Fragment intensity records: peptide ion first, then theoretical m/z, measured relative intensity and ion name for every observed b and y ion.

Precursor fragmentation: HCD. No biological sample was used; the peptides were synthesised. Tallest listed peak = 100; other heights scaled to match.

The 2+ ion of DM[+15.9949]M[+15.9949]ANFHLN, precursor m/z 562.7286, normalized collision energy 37
133.061 70% = y1,
246.145 33% = y2,
263.070 100% = b2,
383.204 74% = y3,
410.105 30% = b3,
431.697 5% = y7++,
440.160 3% = b7++,
481.142 6% = b4,
530.272 27% = y4,
595.185 6% = b5,
644.315 31% = y5,
715.352 40% = y6,
742.253 8% = b6,
862.388 22% = y7

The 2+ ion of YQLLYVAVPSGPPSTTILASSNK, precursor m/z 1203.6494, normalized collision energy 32
261.156 1% = y2,
292.129 27% = b2,
348.188 3% = y3,
405.213 25% = b3,
435.220 6% = y4,
506.257 5% = y5,
518.297 12% = b4,
619.341 9% = y6,
681.361 6% = b5,
728.886 2% = y15++,
732.425 4% = y7,
778.420 1% = y16++,
780.429 7% = b6,
833.473 6% = y8,
851.466 14% = b7,
934.520 4% = y9,
950.535 5% = b8,
1118.605 3% = y11,
1215.658 15% = y12,
1272.679 11% = y13,
1359.711 4% = y14,
1456.764 100% = y15,
1555.833 8% = y16,
1626.870 9% = y17,
1725.938 4% = y18,
1889.001 1% = y19

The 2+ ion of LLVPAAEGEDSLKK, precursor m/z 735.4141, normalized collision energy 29
147.113 3% = y1,
227.175 74% = b2,
275.208 3% = y2,
326.244 7% = b3,
475.324 6% = y4,
488.751 2% = y9++,
524.269 3% = y10++,
572.796 100% = y11++,
590.351 3% = y5,
622.330 18% = y12++,
776.415 12% = y7,
905.457 9% = y8,
976.495 19% = y9,
1047.532 13% = y10,
1144.584 90% = y11,
1243.653 6% = y12

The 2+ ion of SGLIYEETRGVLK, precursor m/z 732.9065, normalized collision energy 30
147.113 21% = y1,
258.145 97% = b3,
260.197 25% = y2,
371.229 24% = b4,
416.287 6% = y4,
466.264 3% = y8++,
534.292 6% = b5,
547.796 23% = y9++,
553.777 6% = b10++,
572.388 3% = y5,
604.338 42% = y10++,
660.880 13% = y11++,
673.436 16% = y6,
689.390 9% = y12++,
792.377 2% = b7,
802.478 22% = y7,
931.521 49% = y8,
1049.526 4% = b9,
1094.584 100% = y9,
1106.548 6% = b10,
1205.616 23% = b11,
1207.668 19% = y10,
1318.700 18% = b12

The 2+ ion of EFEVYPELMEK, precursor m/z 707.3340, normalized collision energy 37
147.113 15% = y1,
276.155 18% = y2,
277.118 42% = b2,
373.691 9% = y6++,
406.161 22% = b3,
407.196 34% = y3,
520.280 39% = y4,
649.323 11% = y5,
746.375 100% = y6,
909.439 43% = y7,
1008.507 10% = y8,
1137.550 7% = y9

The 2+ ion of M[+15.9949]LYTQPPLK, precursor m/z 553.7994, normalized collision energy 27
147.113 5% = y1,
261.127 31% = b2,
357.250 5% = y3,
423.740 2% = y7++,
424.190 27% = b3,
454.302 58% = y4,
582.361 9% = y5,
653.296 5% = b5,
683.409 50% = y6,
846.472 100% = y7,
959.556 12% = y8

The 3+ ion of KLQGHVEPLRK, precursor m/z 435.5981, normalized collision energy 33
147.113 7% = y1,
257.179 9% = y4++,
282.666 15% = b5++,
303.214 7% = y2,
332.200 3% = b6++,
396.722 6% = b7++,
416.298 5% = y3,
427.266 7% = b4,
439.764 12% = y7++,
468.275 11% = y8++,
513.351 100% = y4,
532.304 9% = y9++,
564.325 50% = b5,
579.841 4% = b10++,
588.846 30% = y10++,
642.393 46% = y5,
741.462 29% = y6,
935.542 18% = y8

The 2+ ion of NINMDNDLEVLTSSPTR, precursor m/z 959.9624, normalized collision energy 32
175.119 17% = y1,
228.134 84% = b2,
342.177 56% = b3,
373.219 38% = y3,
460.251 38% = y4,
473.218 9% = b4,
547.283 46% = y5,
588.245 4% = b5,
648.331 93% = y6,
761.415 100% = y7,
817.315 4% = b7,
860.484 66% = y8,
930.399 4% = b8,
989.526 70% = y9,
1102.610 44% = y10,
1217.637 30% = y11,
1331.680 49% = y12,
1446.707 54% = y13,
1577.748 34% = y14,
1691.791 31% = y15

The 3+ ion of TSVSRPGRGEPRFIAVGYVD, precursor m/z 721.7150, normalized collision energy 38
134.045 27% = y1,
189.087 27% = b2,
233.113 74% = y2,
288.155 3% = b3,
421.236 18% = b8++,
449.746 5% = b9++,
514.268 68% = b10++,
531.289 24% = b5,
640.845 10% = b12++,
685.363 5% = b7,
714.379 5% = b13++,
770.921 10% = b14++,
806.439 23% = b15++,
816.928 15% = y15++,
841.464 10% = b8,
855.974 11% = b16++,
884.484 100% = b17++,
898.485 8% = b9,
966.016 44% = b18++,
1027.528 10% = b10,
1136.610 26% = y10,
1322.674 6% = y12

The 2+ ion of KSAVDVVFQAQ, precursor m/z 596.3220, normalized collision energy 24
147.076 93% = y1,
218.114 100% = y2,
287.171 2% = b3,
346.172 17% = y3,
350.205 3% = b7++,
386.240 12% = b4,
423.740 11% = b8++,
487.769 22% = b9++,
493.241 29% = y4,
501.267 7% = b5,
523.287 18% = b10++,
592.309 12% = y5,
600.335 28% = b6,
691.377 2% = y6,
699.404 59% = b7,
806.404 2% = y7,
846.472 24% = b8,
974.531 50% = b9,
1045.568 49% = b10

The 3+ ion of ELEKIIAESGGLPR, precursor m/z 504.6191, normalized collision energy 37
175.119 16% = y1,
243.134 6% = b2,
272.172 51% = y2,
293.669 5% = y6++,
372.177 4% = b3,
385.256 9% = y3,
442.277 45% = y4,
499.299 82% = y5,
586.331 100% = y6,
613.356 10% = b5,
715.373 27% = y7,
726.440 1% = b6,
786.410 24% = y8,
797.477 2% = b7,
899.495 11% = y9,
1012.579 5% = y10,
1013.551 2% = b9

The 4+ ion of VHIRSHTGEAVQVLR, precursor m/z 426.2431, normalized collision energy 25
175.119 8% = y1,
237.135 4% = b2,
258.169 2% = y4++,
288.203 12% = y2,
339.846 2% = b9+++,
363.525 4% = b10+++,
387.271 29% = y3,
416.233 2% = b7++,
444.744 2% = b8++,
509.265 41% = b9++,
515.330 38% = y4,
544.783 100% = b10++,
594.318 15% = b11++,
658.347 4% = b12++,
730.411 3% = b6